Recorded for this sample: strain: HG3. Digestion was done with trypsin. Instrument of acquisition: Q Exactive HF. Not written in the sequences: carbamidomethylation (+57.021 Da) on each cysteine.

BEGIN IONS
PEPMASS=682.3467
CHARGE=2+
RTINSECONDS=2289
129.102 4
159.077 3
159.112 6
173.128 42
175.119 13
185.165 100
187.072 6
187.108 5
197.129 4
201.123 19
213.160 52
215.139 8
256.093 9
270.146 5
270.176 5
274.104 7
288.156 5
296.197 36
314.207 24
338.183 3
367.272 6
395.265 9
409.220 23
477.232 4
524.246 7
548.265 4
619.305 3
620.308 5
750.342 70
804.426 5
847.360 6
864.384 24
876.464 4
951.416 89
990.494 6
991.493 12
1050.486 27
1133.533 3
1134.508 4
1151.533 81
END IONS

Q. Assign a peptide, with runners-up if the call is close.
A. VITVSNPEDAYR
Confidence: confident
Lower-ranked matches: none in contention

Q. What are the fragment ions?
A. int VS-CO 159.11; int TV-CO 173.13; y1 175.12; a2 185.17; int VS 187.11; int IT-H2O 197.13; int TV 201.12; b2 213.16; int IT 215.14; int TVS-H2O 270.15; int TVS 288.16; b3-H2O 296.20; b3 314.21; y2 338.18; b4-H2O 395.27; y3 409.22; y4 524.25; y6 750.34; y7-NH3 847.36; y7 864.38; y8 951.42; y9 1050.49; y10-H2O 1133.53; y10-NH3 1134.51; y10 1151.53
Likely co-fragmented peptide: ADSVDAALAASAGDK, 2+, precursor 681.33. Ions: b2 187.07; b3 274.10; y5 477.23; y6 548.27; y7 619.31